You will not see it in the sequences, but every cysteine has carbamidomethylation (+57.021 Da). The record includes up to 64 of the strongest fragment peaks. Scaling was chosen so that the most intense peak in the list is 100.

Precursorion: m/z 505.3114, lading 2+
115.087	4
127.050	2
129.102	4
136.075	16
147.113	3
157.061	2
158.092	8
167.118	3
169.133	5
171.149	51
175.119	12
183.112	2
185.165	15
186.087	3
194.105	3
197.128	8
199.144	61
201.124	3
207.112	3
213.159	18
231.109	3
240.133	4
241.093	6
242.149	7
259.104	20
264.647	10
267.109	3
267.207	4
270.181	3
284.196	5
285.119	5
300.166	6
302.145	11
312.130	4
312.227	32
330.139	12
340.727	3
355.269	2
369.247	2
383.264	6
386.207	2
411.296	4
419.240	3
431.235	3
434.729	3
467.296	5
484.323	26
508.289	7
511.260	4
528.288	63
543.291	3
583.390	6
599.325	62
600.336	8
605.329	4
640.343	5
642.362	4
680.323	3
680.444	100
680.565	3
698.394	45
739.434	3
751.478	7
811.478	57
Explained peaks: {"528.288": "y5", "599.325": "y6", "199.144": "b2", "811.478": "y8", "171.149": "a2", "698.394": "y7", "312.227": "b3", "213.159": "int. VL", "185.165": "int. VL-CO", "175.119": "y1", "264.647": "y5 2+", "158.092": "y1-NH3", "383.264": "int. VLVA", "300.166": "y6 2+", "284.196": "int. LVA", "511.260": "y5-NH3", "240.133": "int. APA", "411.296": "b4", "431.235": "y4", "186.087": "int. AN"}
Best candidate: VVLVAPAANR
ID confidence: confident
Alternatives: nothing close
PTMs: none | Theoretical neutral mass: 1008.6080 Da | Backbone bonds with an ion: 6 of 9 | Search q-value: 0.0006 | Precursor neutral mass: 1008.608 Da | Residues whose order the peaks leave open: A7-N9

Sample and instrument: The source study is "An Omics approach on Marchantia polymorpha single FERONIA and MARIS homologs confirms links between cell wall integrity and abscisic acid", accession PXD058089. Sample species: Marchantia polymorpha. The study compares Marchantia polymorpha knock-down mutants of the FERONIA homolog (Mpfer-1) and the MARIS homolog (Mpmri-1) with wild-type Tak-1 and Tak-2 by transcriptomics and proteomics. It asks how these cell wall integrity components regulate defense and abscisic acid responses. Conditions of this sample: run type: fraction series; material: thallus with rhizoids; pooled conditions: Tak-1, Tak-2, Mpfer-1, Mpmri-1; extract: strong cation exchange fractionation; fraction: SCX fraction 5. Digest: trypsin. Spectra were recorded on Q Exactive Plus using HCD fragmentation.